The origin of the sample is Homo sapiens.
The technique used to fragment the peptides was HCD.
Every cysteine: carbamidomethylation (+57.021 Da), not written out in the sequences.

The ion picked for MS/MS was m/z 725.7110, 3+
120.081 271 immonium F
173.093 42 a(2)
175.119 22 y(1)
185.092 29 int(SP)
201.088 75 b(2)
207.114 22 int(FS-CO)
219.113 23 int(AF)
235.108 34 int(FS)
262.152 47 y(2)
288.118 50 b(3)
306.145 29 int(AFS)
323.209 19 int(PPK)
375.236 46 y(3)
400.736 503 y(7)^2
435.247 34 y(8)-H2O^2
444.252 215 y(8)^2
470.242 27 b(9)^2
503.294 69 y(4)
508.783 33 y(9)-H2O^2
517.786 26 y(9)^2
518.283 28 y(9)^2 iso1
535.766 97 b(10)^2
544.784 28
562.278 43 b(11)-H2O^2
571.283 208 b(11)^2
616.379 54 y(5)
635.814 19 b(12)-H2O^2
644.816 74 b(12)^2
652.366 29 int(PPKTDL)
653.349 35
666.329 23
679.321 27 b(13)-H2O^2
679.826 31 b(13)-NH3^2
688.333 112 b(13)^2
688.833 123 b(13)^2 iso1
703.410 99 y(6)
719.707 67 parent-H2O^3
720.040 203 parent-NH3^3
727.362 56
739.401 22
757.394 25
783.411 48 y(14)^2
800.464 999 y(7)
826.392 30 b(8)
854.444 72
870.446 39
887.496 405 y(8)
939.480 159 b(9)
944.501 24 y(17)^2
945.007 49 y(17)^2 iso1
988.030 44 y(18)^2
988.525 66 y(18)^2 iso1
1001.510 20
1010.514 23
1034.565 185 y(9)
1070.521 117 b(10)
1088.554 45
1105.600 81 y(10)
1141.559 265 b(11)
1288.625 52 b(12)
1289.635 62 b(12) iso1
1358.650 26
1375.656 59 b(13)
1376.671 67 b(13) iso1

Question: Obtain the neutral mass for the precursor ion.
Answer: That works out to 2174.111 Da: (m/z − 1.00728) × 3.

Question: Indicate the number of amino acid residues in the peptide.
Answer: Peptide length = 20 residues.

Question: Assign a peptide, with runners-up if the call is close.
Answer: AESPPKTDLMAFSPSLQLSR (0.99)

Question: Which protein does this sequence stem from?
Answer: Protocadherin alpha-12 (PCDHA12, Q9UN75), residues 761 to 780.